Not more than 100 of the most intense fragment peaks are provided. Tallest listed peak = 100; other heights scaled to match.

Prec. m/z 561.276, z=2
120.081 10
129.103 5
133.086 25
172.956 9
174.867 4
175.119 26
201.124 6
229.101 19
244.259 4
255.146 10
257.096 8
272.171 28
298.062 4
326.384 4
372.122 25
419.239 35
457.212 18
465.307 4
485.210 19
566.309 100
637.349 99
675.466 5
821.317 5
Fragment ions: 175.12 (y1 +R), 272.17 (y2 +P), 419.24 (y3 +F), 566.31 (y4 +F), 637.35 (y5 +A), 257.10 (b2 +C(pyrocam)L), 372.12 (b3 +D), 485.21 (b4 +L), 255.15 (y2-NH3), 229.10 (a2), 457.21 (a4), 120.08 (immonium F)
Top candidate: C(pyrocam)LDLAFFPR (confidence 0.75); alternatively none of these (confidence 0.25)

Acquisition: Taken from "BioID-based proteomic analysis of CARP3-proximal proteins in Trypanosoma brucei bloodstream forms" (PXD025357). Sample: Trypanosoma brucei. Experimental condition: material: cells; time: bloodstream form. Proteins were digested with trypsin. MS/MS acquired on Q Exactive. These are deconvoluted peaks, so an ion of higher charge, the precursor included, can appear at its 1+ m/z.